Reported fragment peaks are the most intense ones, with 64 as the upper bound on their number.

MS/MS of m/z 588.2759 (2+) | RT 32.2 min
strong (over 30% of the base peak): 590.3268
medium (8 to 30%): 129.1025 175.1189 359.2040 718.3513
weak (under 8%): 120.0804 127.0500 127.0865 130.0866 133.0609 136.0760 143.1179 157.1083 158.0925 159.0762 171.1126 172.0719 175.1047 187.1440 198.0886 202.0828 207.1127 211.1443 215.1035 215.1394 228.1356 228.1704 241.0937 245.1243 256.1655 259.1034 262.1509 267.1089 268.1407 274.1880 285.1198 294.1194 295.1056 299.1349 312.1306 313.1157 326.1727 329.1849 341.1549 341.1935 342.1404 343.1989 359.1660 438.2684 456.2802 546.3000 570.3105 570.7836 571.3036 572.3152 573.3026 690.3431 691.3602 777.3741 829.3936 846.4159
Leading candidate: GNSAQPFDPSR [99%]
Modified residues: none | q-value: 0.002 | Protein's organism: Salpingoeca rosetta | Observed mass: 1174.537 Da | Order not shown by the fragments: G1-N2, P6-D8
Peak annotations:
359.2040  y3
175.1189  y1
718.3513  y6
241.0937  b3-H2O
158.0925  y1-NH3
259.1034  b3
312.1306  b4-H2O
157.1083  y1-H2O
172.0719  b2
313.1157  b4-NH3
846.4159  y7
120.0804  F immonium
262.1509  y2
245.1243  y2-NH3
341.1935  y3-H2O

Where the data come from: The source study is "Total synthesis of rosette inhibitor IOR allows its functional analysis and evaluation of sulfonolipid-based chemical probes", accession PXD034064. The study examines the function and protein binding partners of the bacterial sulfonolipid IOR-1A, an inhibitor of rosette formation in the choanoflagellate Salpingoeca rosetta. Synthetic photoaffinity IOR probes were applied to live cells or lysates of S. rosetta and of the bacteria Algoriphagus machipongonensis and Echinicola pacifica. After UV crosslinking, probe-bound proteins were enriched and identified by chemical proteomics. Protein cleavage by trypsin.